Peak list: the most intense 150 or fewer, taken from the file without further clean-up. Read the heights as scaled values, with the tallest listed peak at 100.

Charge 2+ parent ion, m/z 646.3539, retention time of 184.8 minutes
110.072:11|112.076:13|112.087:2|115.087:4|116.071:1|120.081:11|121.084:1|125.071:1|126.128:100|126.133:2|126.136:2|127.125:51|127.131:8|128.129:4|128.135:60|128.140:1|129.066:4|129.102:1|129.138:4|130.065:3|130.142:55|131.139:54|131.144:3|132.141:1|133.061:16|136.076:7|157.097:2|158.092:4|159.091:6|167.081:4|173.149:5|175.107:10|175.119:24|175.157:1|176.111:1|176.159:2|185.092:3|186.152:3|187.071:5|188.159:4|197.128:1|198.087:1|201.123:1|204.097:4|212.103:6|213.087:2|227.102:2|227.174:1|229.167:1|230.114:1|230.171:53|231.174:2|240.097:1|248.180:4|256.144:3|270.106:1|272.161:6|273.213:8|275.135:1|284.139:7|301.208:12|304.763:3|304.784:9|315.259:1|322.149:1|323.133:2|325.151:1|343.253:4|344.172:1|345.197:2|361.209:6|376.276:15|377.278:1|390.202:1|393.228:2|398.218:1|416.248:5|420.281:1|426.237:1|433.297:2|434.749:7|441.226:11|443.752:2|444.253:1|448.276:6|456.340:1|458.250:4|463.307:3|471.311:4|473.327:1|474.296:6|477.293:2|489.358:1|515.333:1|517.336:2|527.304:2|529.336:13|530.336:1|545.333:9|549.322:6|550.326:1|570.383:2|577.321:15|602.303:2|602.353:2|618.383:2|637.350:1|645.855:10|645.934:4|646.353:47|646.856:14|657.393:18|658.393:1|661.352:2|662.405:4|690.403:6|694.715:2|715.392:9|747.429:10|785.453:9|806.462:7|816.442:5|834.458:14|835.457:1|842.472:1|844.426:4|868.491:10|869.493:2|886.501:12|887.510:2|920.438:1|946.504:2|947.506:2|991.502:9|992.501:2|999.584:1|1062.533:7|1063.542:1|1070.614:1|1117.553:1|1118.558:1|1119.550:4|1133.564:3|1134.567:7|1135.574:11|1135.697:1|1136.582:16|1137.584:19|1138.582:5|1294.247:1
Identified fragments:
reporter ion	126.128
reporter ion	128.135
reporter ion	130.142
reporter ion	131.139
intact tag	230.171
reporter ion	127.125
p(2+)	646.353
y1	175.119
b3	577.321
b6	834.458
p(2+) iso1	646.856
b1	301.208
y3-NH3	441.226
immonium F	120.081
b5	747.429
y8	991.502
y6	715.392
reporter ion	127.131
a1	273.213
a6	806.462
b2	448.276
b4	690.403
immonium W	159.091
a3	549.322
b6-H2O	816.442
y3	458.250
reporter ion	129.138
y1-NH3	158.092
reporter ion	128.129
y7	844.426
a4	662.405
reporter ion	131.144
reporter ion	126.133
intact tag iso1	231.174
immonium R-NH3	112.087
y5	602.303
y8 iso1	992.501
reporter ion	126.136
reporter ion iso1	132.141
p-H2O(2+)	637.350
reporter ion	128.140
y2-NH3	344.172
immonium F iso1	121.084
int FEL	390.202
a3 iso1	550.326
b6 iso1	835.457
a2	420.281
Possible peptides:
1. [+229.1629]-AFELGSPWR - 99%
PTMs: a TMT 6/10/11-plex tag on the N-terminus
Elemental formula: C58[13C]4H91N14[15N]O15
Monoisotopic mass: 1290.6924 Da
Mass error: +0.7 ppm
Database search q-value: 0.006
Observed mass: 1290.693 Da

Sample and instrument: Derived from Platynereis dumerilii. Sample conditions: material: head; time: immature; mixed in run: new moon and free-running full moon, immature heads. Cleavage enzyme: trypsin. Fragmentation was carried out by HCD, with Q Exactive as the instrument.